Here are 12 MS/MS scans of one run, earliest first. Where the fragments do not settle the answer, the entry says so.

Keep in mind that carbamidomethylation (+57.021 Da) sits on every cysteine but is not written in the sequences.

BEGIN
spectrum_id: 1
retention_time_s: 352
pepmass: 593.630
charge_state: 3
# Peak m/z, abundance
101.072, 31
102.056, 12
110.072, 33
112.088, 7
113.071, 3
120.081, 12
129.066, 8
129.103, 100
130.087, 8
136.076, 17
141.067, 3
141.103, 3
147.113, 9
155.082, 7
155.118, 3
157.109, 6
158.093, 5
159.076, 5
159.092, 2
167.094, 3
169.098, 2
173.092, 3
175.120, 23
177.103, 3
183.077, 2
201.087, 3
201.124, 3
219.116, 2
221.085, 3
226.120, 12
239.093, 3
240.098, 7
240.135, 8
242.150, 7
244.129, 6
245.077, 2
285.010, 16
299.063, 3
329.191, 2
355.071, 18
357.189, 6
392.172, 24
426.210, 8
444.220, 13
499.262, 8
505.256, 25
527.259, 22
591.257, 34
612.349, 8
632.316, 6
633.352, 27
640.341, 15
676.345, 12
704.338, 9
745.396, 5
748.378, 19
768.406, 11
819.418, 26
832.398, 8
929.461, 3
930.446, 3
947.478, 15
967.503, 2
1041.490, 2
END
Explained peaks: 175.120 (y1) | 392.172 (y3) | 505.256 (y4) | 633.352 (y5) | 748.378 (y6) | 819.418 (y7) | 947.478 (y8) | 357.189 (b3) | 444.220 (b4) | 591.257 (b5) | 704.338 (b6) | 832.398 (b7) | 157.109 (y1-H2O) | 158.093 (y1-NH3) | 929.461 (y8-H2O) | 930.446 (y8-NH3) | 426.210 (b4-H2O) | 527.259 (b5-CH4SO) | 640.341 (b6-CH4SO) | 768.406 (b7-CH4SO) | 967.503 (b9-CH4SO) | 329.191 (a3) | 676.345 (a6) | 101.072 (imm(Q)) | 102.056 (imm(E)) | 112.088 (imm(R-NH3))
Matches:
  RAESM(ox)LQQADKLGCR (prob. 90%)

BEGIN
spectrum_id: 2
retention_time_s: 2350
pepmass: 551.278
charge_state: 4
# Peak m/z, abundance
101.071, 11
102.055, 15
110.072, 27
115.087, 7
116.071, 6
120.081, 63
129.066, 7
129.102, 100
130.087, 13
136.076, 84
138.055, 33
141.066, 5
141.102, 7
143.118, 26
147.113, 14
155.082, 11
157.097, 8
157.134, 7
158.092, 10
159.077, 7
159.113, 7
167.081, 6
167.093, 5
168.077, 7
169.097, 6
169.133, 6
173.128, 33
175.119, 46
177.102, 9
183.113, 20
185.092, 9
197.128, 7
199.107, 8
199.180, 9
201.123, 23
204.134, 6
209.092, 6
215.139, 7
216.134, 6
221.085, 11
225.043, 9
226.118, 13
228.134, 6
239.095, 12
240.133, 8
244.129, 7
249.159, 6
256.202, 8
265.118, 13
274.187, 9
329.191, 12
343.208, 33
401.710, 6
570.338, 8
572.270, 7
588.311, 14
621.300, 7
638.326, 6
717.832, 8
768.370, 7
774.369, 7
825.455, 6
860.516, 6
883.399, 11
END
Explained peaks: 175.119 (y1) | 274.187 (y2) | 401.710 (y6 2+) | 572.270 (y9 2+) | 717.832 (y12 2+) | 774.369 (y13 2+) | 825.455 (b8) | 168.077 (b2-H2O) | 638.326 (b6-NH3) | 101.071 (a1) | 158.092 (a2) | 102.055 (imm(E)) | 120.081 (imm(F))
Matches:
  QGLNKNLGFSPEDREENVR (prob. 90%)

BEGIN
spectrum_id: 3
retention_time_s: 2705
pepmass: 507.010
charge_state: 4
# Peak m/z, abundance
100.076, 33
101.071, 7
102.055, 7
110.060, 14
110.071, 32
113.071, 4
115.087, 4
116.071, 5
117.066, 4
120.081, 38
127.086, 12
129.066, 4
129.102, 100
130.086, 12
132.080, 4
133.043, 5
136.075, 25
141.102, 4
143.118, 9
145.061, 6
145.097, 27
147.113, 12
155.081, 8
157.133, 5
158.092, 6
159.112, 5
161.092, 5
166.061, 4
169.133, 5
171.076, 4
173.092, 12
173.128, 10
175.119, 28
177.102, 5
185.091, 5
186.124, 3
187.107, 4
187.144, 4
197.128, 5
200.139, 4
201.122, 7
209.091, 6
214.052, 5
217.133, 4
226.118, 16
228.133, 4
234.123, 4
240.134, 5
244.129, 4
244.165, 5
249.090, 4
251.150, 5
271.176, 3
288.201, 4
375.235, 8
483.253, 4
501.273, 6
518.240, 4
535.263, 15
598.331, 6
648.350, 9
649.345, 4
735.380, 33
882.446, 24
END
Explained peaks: 175.119 (y1) | 288.201 (y2) | 375.235 (y3) | 535.263 (y4) | 648.350 (y5) | 735.380 (y6) | 882.446 (y7) | 173.092 (b2) | 158.092 (y1-NH3) | 271.176 (y2-NH3) | 518.240 (y4-NH3) | 155.081 (b2-H2O) | 145.097 (a2) | 120.081 (imm(F)) | 133.043 (imm(C(cam)))
Matches:
  ATSGDKLNNNKFSLCSIR (prob. 90%)

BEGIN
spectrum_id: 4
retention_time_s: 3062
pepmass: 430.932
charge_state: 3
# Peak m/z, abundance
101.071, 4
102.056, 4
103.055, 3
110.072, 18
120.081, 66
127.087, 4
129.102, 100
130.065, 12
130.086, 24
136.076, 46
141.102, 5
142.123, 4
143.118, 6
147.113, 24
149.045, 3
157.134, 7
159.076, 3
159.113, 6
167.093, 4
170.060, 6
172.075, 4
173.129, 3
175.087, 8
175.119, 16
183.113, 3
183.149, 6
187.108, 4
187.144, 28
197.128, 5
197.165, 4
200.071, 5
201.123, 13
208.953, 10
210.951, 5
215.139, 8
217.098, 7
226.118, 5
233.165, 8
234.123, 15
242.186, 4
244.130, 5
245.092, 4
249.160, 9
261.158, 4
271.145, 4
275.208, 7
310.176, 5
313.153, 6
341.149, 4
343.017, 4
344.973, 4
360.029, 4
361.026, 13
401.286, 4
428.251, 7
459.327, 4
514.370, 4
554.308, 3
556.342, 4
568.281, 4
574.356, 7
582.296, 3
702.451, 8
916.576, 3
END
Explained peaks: 147.113 (y1) | 275.208 (y2) | 459.327 (y4) | 574.356 (y5) | 702.451 (y6) | 916.576 (y8) | 129.102 (y1-H2O) | 130.086 (y1-NH3) | 556.342 (y5-H2O) | 245.092 (b2-NH3) | 234.123 (a2) | 428.251 (int(IKDA)) | 120.081 (imm(F))
Matches:
  NFITIKDALKK (prob. 99%)

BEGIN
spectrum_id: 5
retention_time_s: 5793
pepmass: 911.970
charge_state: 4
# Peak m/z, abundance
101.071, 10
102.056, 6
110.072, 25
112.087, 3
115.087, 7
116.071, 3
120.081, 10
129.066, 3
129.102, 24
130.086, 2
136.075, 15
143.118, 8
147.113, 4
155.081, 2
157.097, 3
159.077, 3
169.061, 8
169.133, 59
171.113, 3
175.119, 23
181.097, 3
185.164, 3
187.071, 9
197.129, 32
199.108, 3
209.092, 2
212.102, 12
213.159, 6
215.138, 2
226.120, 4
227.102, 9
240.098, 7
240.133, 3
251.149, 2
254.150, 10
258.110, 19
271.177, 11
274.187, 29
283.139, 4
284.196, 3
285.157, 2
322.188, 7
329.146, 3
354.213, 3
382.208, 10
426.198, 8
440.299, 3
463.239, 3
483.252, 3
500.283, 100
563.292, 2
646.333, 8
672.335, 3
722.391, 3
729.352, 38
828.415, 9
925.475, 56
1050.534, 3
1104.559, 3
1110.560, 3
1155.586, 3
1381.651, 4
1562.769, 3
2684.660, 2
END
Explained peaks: 175.119 (y1) | 274.187 (y2) | 500.283 (y4) | 672.335 (y6) | 729.352 (y7) | 828.415 (y8) | 925.475 (y9) | 463.239 (y9 2+) | 1110.560 (y11) | 187.071 (b2) | 258.110 (b3) | 329.146 (b4) | 426.198 (b5) | 1050.534 (b12) | 483.252 (y4-NH3) | 169.061 (b2-H2O) | 240.098 (b3-H2O) | 102.056 (a1) | 159.077 (a2) | 129.066 (int(GA)) | 129.102 (int(VG-CO)) | 143.118 (int(LG-CO)) | 155.081 (int(PG)) | 157.097 (int(VG)) | 169.133 (int(PV-CO)) | 171.113 (int(LG)) | 181.097 (int(PT-H2O)) | 197.129 (int(PV)) | 199.108 (int(PT)) | 209.092 (int(PE-H2O)) | 212.102 (int(PN)) | 215.138 (int(TL)) | 226.120 (int(QP)) | 227.102 (int(PE)) | 240.133 (int(AAP)) | 251.149 (int(HL)) | 254.150 (int(PVG)) | 283.139 (int(APN)) | 285.157 (int(VGQ)) | 382.208 (int(PVGQ)) | 563.292 (int(PSHLGA)) | 101.071 (imm(Q)) | 110.072 (imm(H)) | 112.087 (imm(R-NH3))
Matches:
  EGAAPGAARPTAPNAQTPSHLGATLPVGQPVGGDPEVR selected as M+1 (prob. 75%)
  EGAAPGAARPTAPN(deam)AQTPSHLGATLPVGQPVGGDPEVR (prob. 10%)
  EGAAPGAARPTAPNAQ(deam)TPSHLGATLPVGQPVGGDPEVR (prob. 5%)

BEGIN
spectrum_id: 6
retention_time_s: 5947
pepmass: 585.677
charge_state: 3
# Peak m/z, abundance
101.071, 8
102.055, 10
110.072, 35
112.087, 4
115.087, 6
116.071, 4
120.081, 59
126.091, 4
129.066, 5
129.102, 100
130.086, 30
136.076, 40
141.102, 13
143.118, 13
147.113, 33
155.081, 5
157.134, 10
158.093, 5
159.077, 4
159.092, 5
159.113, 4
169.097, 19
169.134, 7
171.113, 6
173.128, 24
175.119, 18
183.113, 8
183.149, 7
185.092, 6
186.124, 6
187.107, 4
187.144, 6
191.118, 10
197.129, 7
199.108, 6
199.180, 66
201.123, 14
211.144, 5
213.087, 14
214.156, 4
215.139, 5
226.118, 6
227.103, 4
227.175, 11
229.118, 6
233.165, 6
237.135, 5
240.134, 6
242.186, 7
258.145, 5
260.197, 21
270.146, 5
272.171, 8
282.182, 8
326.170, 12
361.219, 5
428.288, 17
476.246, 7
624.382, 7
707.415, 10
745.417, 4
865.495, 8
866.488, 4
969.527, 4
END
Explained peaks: 147.113 (y1) | 260.197 (y2) | 428.288 (y4) | 707.415 (y12 2+) | 227.175 (b2) | 129.102 (y1-H2O) | 130.086 (y1-NH3) | 242.186 (y2-H2O) | 199.180 (a2) | 270.146 (int(TPA)) | 282.182 (int(PAL)) | 326.170 (int(LDP)) | 624.382 (int(PIREK)) | 102.055 (imm(E)) | 112.087 (imm(R-NH3)) | 120.081 (imm(F))
Matches:
  LLDPIREKFNTPALK (prob. 90%)

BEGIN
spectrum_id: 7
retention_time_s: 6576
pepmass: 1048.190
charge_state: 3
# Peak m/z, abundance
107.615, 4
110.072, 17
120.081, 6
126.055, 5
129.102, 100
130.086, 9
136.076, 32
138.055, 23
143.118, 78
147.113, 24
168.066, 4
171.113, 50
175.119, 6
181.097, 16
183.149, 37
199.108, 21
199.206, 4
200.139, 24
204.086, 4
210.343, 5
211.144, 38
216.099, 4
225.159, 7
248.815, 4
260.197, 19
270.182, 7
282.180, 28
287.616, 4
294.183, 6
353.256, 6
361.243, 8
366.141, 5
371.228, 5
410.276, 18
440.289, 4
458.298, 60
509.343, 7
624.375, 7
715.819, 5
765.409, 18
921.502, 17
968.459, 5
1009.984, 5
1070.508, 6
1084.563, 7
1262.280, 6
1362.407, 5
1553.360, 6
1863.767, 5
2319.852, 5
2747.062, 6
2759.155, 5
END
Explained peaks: 147.113 (y1) | 260.197 (y2) | 361.243 (y3) | 458.298 (y4) | 765.409 (y7) | 921.502 (y9) | 1084.563 (y10) | 171.113 (b2) | 270.182 (b3) | 129.102 (y1-H2O) | 130.086 (y1-NH3) | 440.289 (y4-H2O) | 143.118 (a2) | 181.097 (int(PT-H2O)) | 183.149 (int(PL-CO)) | 199.108 (int(PT)) | 200.139 (int(AK)) | 211.144 (int(PL)) | 216.099 (int(NT)) | 282.180 (int(PLA)) | 410.276 (int(PLAK)) | 509.343 (int(PLAKV)) | 624.375 (int(PLAKVD)) | 136.076 (imm(Y))
Matches:
  GIVPLAKVDCTANTNTCN(deam)KYGVSGYPTLK (prob. 30%)
  GIVPLAKVDCTANTN(deam)TCNKYGVSGYPTLK (prob. 30%)
  GIVPLAKVDCTAN(deam)TNTCNKYGVSGYPTLK (prob. 25%)
The site of the modification is ambiguous.

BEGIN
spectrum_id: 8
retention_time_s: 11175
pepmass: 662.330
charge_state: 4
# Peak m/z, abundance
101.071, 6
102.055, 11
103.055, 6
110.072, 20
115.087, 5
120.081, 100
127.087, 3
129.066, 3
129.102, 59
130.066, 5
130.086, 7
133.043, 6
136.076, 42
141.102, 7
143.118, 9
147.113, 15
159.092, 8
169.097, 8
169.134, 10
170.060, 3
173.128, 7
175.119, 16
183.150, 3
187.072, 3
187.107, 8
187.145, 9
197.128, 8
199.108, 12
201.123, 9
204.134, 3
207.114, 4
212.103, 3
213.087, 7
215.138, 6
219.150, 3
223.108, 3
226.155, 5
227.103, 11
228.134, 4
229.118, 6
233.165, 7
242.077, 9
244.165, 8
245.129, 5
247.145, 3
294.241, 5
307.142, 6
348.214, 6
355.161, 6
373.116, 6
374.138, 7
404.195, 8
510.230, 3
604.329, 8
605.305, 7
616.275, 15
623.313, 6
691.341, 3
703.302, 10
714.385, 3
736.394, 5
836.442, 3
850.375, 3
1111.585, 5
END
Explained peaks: 147.113 (y1) | 244.165 (y2) | 404.195 (y3) | 616.275 (y5) | 703.302 (y6) | 850.375 (y7) | 212.103 (b4 2+) | 510.230 (b5) | 623.313 (b6) | 736.394 (b7) | 1111.585 (b10) | 129.102 (y1-H2O) | 130.086 (y1-NH3) | 226.155 (y2-H2O) | 605.305 (b6-H2O) | 187.107 (a2) | 373.116 (int(PDC)) | 374.138 (int(PEM(ox))) | 102.055 (imm(E)) | 110.072 (imm(H)) | 120.081 (imm(F)) | 133.043 (imm(C(cam)))
Matches:
  DVAHSIIFEVKLPEM(ox)AFSPDCPK (prob. 99%)

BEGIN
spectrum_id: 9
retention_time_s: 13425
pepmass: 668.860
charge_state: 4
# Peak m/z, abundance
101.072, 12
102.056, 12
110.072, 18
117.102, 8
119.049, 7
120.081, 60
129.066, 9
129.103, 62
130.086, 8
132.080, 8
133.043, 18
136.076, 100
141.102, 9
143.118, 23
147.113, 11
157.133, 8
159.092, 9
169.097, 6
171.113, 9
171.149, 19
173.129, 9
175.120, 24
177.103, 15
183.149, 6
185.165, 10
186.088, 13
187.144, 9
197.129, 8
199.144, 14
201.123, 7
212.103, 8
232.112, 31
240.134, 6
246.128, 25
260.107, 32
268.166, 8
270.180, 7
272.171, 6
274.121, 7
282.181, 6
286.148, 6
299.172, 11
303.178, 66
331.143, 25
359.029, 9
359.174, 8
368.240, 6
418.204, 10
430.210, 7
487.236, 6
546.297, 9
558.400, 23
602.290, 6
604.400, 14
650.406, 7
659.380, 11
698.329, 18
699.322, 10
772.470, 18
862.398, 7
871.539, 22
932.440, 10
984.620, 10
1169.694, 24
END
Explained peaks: 175.120 (y1) | 303.178 (y2) | 418.204 (y3) | 546.297 (y4) | 659.380 (y5) | 772.470 (y6) | 871.539 (y7) | 984.620 (y8) | 1169.694 (y10) | 260.107 (b2) | 331.143 (b3) | 430.210 (b4) | 487.236 (b5) | 698.329 (b8) | 932.440 (b10) | 286.148 (y2-NH3) | 133.043 (a1) | 232.112 (a2) | 143.118 (int(VA-CO)) | 171.113 (int(VA)) | 171.149 (int(VV-CO)) | 186.088 (int(GQ)) | 199.144 (int(VV)) | 212.103 (int(GPG)) | 246.128 (int(CI-CO)) | 270.180 (int(VAV)) | 274.121 (int(CI)) | 299.172 (int(IGQ)) | 359.174 (int(VVC)) | 101.072 (imm(Q)) | 136.076 (imm(Y))
Matches:
  CVAVGPGGYAVVVCIGQIVLLKDQR selected as M+1 (prob. 80%)
  CVAVGPGGYAVVVCIGQ(deam)IVLLKDQR (prob. 10%)
The 1 Da shift has two readings: isotope or deamidation.

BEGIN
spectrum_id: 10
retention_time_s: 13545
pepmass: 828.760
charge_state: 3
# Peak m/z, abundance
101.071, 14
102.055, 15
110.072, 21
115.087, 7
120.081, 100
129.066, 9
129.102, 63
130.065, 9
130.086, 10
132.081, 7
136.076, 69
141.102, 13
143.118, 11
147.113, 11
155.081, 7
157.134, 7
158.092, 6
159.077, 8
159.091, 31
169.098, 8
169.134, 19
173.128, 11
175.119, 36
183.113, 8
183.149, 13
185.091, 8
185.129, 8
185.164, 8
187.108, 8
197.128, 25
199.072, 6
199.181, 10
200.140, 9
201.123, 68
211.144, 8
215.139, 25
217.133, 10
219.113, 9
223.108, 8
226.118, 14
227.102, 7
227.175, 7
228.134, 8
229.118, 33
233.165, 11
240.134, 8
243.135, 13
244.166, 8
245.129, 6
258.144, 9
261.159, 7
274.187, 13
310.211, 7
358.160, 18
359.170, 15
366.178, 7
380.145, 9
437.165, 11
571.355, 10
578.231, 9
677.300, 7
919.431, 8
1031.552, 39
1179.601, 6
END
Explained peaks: 175.119 (y1) | 274.187 (y2) | 571.355 (y5) | 1031.552 (y9) | 229.118 (b2) | 358.160 (b3) | 158.092 (y1-NH3) | 201.123 (a2) | 359.170 (int(NPF)) | 102.055 (imm(E)) | 120.081 (imm(F)) | 136.076 (imm(Y))
Matches:
  DLELFSNPFNFKPEYAPISVR selected as M+1 (prob. 90%)

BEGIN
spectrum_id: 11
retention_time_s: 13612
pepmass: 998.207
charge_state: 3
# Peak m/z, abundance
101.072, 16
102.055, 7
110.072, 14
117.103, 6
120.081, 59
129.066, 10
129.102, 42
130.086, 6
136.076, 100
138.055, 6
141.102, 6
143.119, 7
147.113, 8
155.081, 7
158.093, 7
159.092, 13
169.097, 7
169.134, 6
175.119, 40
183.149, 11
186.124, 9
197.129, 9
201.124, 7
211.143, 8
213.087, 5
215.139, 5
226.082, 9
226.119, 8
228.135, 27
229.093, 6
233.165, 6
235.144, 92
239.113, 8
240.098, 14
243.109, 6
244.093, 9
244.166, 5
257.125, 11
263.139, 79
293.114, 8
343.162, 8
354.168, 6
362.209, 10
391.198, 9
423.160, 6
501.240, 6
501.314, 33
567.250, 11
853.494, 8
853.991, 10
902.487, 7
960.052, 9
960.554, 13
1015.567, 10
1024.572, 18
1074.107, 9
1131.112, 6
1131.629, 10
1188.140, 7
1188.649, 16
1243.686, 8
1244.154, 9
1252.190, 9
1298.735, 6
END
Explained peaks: 175.119 (y1) | 501.314 (y4) | 853.494 (y14 2+) | 960.052 (y16 2+) | 1024.572 (y17 2+) | 1074.107 (y18 2+) | 1131.112 (y19 2+) | 1188.140 (y20 2+) | 1252.190 (y21 2+) | 263.139 (b2) | 362.209 (b3) | 158.093 (y1-NH3) | 902.487 (y7-NH3) | 1015.567 (y8-NH3) | 235.144 (a2) | 226.082 (int(EN-H2O)) | 228.135 (int(VQ)) | 229.093 (int(NN)) | 243.109 (int(QN)) | 244.093 (int(EN)) | 257.125 (int(QQ)) | 343.162 (int(NVE)) | 391.198 (int(YVQ)) | 101.072 (imm(Q)) | 102.055 (imm(E)) | 120.081 (imm(F)) | 136.076 (imm(Y)) | 853.991 (y14 2+ 13C) | 960.554 (y16 2+ 13C) | 1188.649 (y20 2+ 13C)
Matches:
  VYVQQNNVENVYNLGLIIFRDQVVR (prob. 90%)

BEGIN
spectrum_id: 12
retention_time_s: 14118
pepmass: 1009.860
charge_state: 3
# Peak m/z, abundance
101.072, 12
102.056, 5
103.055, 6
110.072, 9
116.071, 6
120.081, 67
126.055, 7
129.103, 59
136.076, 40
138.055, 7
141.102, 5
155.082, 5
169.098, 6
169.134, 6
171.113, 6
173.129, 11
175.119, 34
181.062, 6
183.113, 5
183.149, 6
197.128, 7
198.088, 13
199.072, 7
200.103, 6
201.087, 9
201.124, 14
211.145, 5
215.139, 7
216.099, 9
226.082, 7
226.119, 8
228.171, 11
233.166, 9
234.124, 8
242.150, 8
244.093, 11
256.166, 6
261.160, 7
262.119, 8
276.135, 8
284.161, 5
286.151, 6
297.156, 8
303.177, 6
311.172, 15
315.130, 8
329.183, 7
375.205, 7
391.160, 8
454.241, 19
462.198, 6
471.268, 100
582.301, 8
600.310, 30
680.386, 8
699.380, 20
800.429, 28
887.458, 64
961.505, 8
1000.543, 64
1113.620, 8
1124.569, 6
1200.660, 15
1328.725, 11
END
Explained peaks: 175.119 (y1) | 303.177 (y2) | 471.268 (y4) | 600.310 (y5) | 699.380 (y6) | 800.429 (y7) | 887.458 (y8) | 1000.543 (y9) | 1113.620 (y10) | 1200.660 (y11) | 1328.725 (y12) | 228.171 (b2) | 961.505 (b9) | 1124.569 (b10) | 286.151 (y2-NH3) | 454.241 (y4-NH3) | 582.301 (y5-H2O) | 211.145 (b2-NH3) | 141.102 (int(PA-CO)) | 169.098 (int(PA)) | 173.129 (int(SI-CO)) | 183.113 (int(SI-H2O)) | 198.088 (int(QS-H2O)) | 200.103 (int(AQ)) | 201.087 (int(AE)) | 201.124 (int(SI)) | 216.099 (int(QS)) | 226.082 (int(EN-H2O)) | 233.166 (int(FI-CO)) | 234.124 (int(NF-CO)) | 242.150 (int(IQ)) | 244.093 (int(EN)) | 261.160 (int(FI)) | 262.119 (int(NF)) | 276.135 (int(FQ)) | 297.156 (int(PAQ)) | 311.172 (int(IQS-H2O)) | 315.130 (int(AEN)) | 329.183 (int(IQS)) | 375.205 (int(VFQ)) | 391.160 (int(ENF)) | 462.198 (int(AENF)) | 101.072 (imm(Q)) | 102.056 (imm(E)) | 120.081 (imm(F)) | 136.076 (imm(Y))
Matches:
  VKVFQSSANYAENFIQSIISTVEPAQR selected as M+1 (prob. 90%)

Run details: Sample from Homo sapiens. Proteins were digested with trypsin. The method of fragmentation was HCD.